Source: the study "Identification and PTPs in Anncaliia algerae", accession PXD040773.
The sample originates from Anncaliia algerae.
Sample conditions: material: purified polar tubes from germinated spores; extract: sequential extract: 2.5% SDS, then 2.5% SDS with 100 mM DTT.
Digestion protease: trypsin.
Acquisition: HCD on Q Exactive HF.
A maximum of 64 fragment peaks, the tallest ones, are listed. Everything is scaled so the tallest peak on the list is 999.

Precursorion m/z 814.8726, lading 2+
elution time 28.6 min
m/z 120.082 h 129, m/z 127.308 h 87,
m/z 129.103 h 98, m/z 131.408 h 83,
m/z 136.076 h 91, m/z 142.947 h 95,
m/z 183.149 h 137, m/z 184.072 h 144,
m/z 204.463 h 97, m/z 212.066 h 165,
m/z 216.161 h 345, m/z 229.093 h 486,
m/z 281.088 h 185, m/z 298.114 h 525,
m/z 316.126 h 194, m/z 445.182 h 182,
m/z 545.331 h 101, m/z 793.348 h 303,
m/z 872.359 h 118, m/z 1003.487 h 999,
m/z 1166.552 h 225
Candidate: NNSFYPISIEEC(+57.02)R [fairly high]
Modifications: carbamidomethylation on C12 | Precursor mass error: +0.4 ppm | Share of listed intensity explained: 69% | Cleavages seen: 5 of 12 | Source protein: Trehalose-phosphatase (H312_02554, A0A059EZB2) | Protein's organism: Anncaliia algerae | Neutral mass: 1627.731 Da | Order not fixed by the main ion series: P6-I7, S8-R13
Fragment matches: 120.082 [imm. F], 136.076 [imm. Y], 212.066 [b2-NH3], 229.093 [b2], 298.114 [b3-H2O], 316.126 [b3], 445.182 [b4-H2O], 793.348 [y6], 1003.487 [y8], 1166.552 [y9]